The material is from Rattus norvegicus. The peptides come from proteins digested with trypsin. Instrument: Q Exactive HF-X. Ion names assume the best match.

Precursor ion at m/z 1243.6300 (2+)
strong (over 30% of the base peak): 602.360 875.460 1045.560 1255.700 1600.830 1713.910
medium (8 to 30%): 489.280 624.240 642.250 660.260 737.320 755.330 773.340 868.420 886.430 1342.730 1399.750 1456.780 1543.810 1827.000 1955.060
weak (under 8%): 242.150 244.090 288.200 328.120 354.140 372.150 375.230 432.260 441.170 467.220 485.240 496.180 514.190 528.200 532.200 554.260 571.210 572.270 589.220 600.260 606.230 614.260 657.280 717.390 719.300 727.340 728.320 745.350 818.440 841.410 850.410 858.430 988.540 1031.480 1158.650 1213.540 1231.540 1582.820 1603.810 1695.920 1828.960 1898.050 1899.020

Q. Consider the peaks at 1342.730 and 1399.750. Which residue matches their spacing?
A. Gap: 57.020 | Match: glycine (G) | Residue mass: 57.021

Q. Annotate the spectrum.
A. 288.200 [y2 +IR], 375.230 [y3 +S], 432.260 [y4 +G], 489.280 [y5 +G], 602.360 [y6 +I], 717.390 [y7 +D], 818.440 [y8 +T], 875.460 [y9 +G], 988.540 [y10 +L], 1045.560 [y11 +G], 1158.650 [y12 +L], 1255.700 [y13 +P], 1342.730 [y14 +S], 1399.750 [y15 +G], 1456.780 [y16 +G], 1543.810 [y17 +S], 1600.830 [y18 +G], 1713.910 [y19 +I], 1827.000 [y20 +L], 1898.050 [y21 +A], 1955.060 [y22 +G], 532.200 [b7], 589.220 [b8 +G], 660.260 [b9 +A], 773.340 [b10 +L], 886.430 [b11 +I], 1231.540 [b16], 858.430 [y9-NH3], 1582.820 [y18-H2O], 1695.920 [y19-H2O], 328.120 [b5-H2O], 514.190 [b7-H2O], 571.210 [b8-H2O], 642.250 [b9-H2O], 755.330 [b10-H2O], 868.420 [b11-H2O], 1213.540 [b16-H2O], 745.350 [a10], 242.150 [internal GAL]

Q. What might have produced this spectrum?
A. {"GGSSGGEGALIGSGGSPLGLGTDIGGSIR": "confident, 99%"}

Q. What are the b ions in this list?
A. b7, b8, b9, b10, b11 and b16.

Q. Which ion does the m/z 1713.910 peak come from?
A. The signal at m/z 1713.910 is annotated y19: the last 19 residues (IGSGGSPLGLGTDIGGSIR), charge 1+.

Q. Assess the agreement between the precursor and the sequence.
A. The theoretical value, m/z 1243.6277, yields a relative error of +1.8 ppm.

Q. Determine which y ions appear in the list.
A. y2, y3, y4, y5, y6, y7, y8, y9, y10, y11, y12, y13, y14, y15, y16, y17, y18, y19, y20, y21 and y22.